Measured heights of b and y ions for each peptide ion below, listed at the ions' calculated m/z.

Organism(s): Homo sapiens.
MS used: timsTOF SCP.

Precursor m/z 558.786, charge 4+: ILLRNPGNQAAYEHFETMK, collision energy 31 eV
- 227.175 | 45 [b2]
- 278.153 | 50 [y2]
- 328.160 | 24 [y5 2+]
- 379.201 | 65 [y3]
- 396.689 | 100 [y6 2+]
- 461.210 | 67 [y7 2+]
- 496.361 | 53 [b4]
- 503.793 | 58 [b9 2+]
- 508.244 | 30 [y4]
- 539.312 | 25 [b10 2+]
- 542.742 | 71 [y8 2+]
- 578.261 | 35 [y9 2+]
- 610.404 | 56 [b5]
- 613.779 | 60 [y10 2+]
- 655.312 | 55 [y5]
- 677.808 | 50 [y11 2+]
- 734.830 | 63 [y12 2+]
- 764.478 | 56 [b7]
- 792.371 | 15 [y6]
- 811.867 | 64 [y14 2+]
- 878.521 | 48 [b8]
- 921.413 | 86 [y7]
- 977.992 | 47 [b17 2+]
- 1084.477 | 33 [y8]
- 1155.514 | 48 [y9]
- 1226.551 | 41 [y10]

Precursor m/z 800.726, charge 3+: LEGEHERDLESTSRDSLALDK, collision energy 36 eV
- 375.224 | 66 [y3]
- 446.261 | 47 [y4]
- 596.812 | 79 [y11 2+]
- 604.781 | 100 [b10 2+]
- 646.377 | 47 [y6]
- 695.299 | 42 [b6]
- 717.875 | 60 [y13 2+]
- 966.428 | 21 [b8]
- 1013.477 | 77 [b18 2+]
- 1070.019 | 78 [b19 2+]
- 1127.533 | 44 [b20 2+]

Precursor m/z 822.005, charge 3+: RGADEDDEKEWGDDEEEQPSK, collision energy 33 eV
- 265.122 | 6 [b5 2+]
- 285.167 | 26 [b3]
- 331.198 | 66 [y3]
- 459.256 | 50 [y4]
- 573.239 | 100 [b10 2+]
- 588.299 | 34 [y5]
- 644.263 | 58 [b6]
- 694.789 | 77 [b12 2+]
- 752.303 | 70 [b13 2+]
- 759.290 | 33 [b7]
- 788.842 | 77 [y13 2+]
- 809.816 | 22 [b14 2+]
- 910.876 | 38 [y15 2+]
- 1003.380 | 39 [b17 2+]
- 1016.428 | 59 [b9]
- 1067.409 | 55 [b18 2+]
- 1076.438 | 57 [y9]
- 1133.459 | 32 [y10]

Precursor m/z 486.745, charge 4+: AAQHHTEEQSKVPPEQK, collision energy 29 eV
- 388.178 | 44 [b7 2+]
- 404.214 | 35 [y3]
- 501.267 | 54 [y4]
- 516.728 | 48 [b9 2+]
- 545.258 | 22 [b5]
- 560.244 | 37 [b10 2+]
- 585.312 | 34 [y10 2+]
- 598.320 | 100 [y5]
- 624.292 | 39 [b11 2+]
- 646.306 | 20 [b6]
- 697.388 | 33 [y6]
- 768.886 | 31 [y13 2+]
- 775.348 | 20 [b7]
- 904.391 | 28 [b8]
- 1032.449 | 31 [b9]
- 1119.481 | 4 [b10]

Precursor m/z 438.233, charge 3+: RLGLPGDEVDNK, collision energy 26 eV
- 261.156 | 21 [y2]
- 327.214 | 44 [b3]
- 376.183 | 37 [y3]
- 437.201 | 53 [y8 2+]
- 440.298 | 100 [b4]
- 469.259 | 35 [b9 2+]
- 475.251 | 34 [y4]
- 594.372 | 27 [b6]
- 604.294 | 30 [y5]
- 709.399 | 45 [b7]
- 719.321 | 30 [y6]
- 776.342 | 36 [y7]
- 838.442 | 26 [b8]
- 873.395 | 57 [y8]

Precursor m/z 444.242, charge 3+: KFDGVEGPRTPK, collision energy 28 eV
- 391.198 | 96 [b3]
- 470.764 | 100 [y9 2+]
- 528.278 | 95 [y10 2+]
- 547.287 | 46 [b5]
- 592.807 | 87 [b11 2+]
- 601.812 | 70 [y11 2+]
- 655.389 | 83 [y6]
- 784.431 | 56 [y7]
- 940.521 | 74 [y9]

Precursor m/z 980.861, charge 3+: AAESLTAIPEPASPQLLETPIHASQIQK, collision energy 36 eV
- 359.156 | 10 [b4]
- 472.240 | 33 [b5]
- 511.293 | 40 [y9 2+]
- 561.817 | 3 [y10 2+]
- 573.288 | 15 [b6]
- 644.325 | 24 [b7]
- 739.422 | 16 [y13 2+]
- 757.409 | 100 [b8]
- 811.442 | 21 [y7]
- 854.462 | 29 [b9]
- 979.539 | 28 [y18 2+]
- 983.504 | 10 [b10]
- 1021.579 | 21 [y9]
- 1092.587 | 43 [y20 2+]
- 1184.647 | 48 [y22 2+]
- 1235.171 | 39 [y23 2+]

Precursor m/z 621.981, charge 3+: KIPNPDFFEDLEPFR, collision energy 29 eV
- 419.240 | 52 [y3]
- 544.774 | 100 [b9 2+]
- 661.367 | 96 [y5]
- 665.362 | 45 [b6]
- 776.394 | 47 [y6]
- 812.430 | 67 [b7]

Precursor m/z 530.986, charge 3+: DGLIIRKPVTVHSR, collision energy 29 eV
- 262.151 | 15 [y2]
- 286.140 | 33 [b3]
- 398.227 | 26 [y7 2+]
- 399.210 | 22 [y3]
- 399.224 | 20 [b4]
- 447.282 | 33 [b8 2+]
- 498.278 | 39 [y4]
- 512.308 | 16 [b5]
- 540.325 | 35 [y9 2+]
- 596.867 | 86 [y10 2+]
- 596.874 | 33 [b11 2+]
- 599.326 | 43 [y5]
- 653.409 | 100 [y11 2+]
- 665.404 | 17 [b12 2+]
- 668.409 | 21 [b6]
- 698.394 | 10 [y6]
- 709.951 | 15 [y12 2+]
- 738.462 | 34 [y13 2+]
- 795.447 | 19 [y7]
- 796.504 | 31 [b7]
- 923.542 | 26 [y8]
- 992.625 | 13 [b9]

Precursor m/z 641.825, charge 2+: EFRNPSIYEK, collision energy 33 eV
- 276.155 | 41 [y2]
- 277.118 | 97 [b2]
- 439.219 | 57 [y3]
- 547.262 | 100 [b4]
- 552.303 | 64 [y4]
- 731.347 | 39 [b6]
- 736.388 | 20 [y6]
- 844.431 | 8 [b7]
- 1006.532 | 39 [y8]
- 1007.495 | 44 [b8]
- 1136.537 | 69 [b9]

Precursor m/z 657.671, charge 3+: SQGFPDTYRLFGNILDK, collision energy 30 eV
- 273.119 | 6 [b3]
- 420.188 | 56 [b4]
- 488.308 | 64 [y4]
- 670.372 | 57 [y11 2+]
- 727.886 | 28 [y12 2+]
- 776.412 | 100 [y13 2+]
- 806.441 | 45 [y7]
- 849.946 | 37 [y14 2+]
- 878.457 | 60 [y15 2+]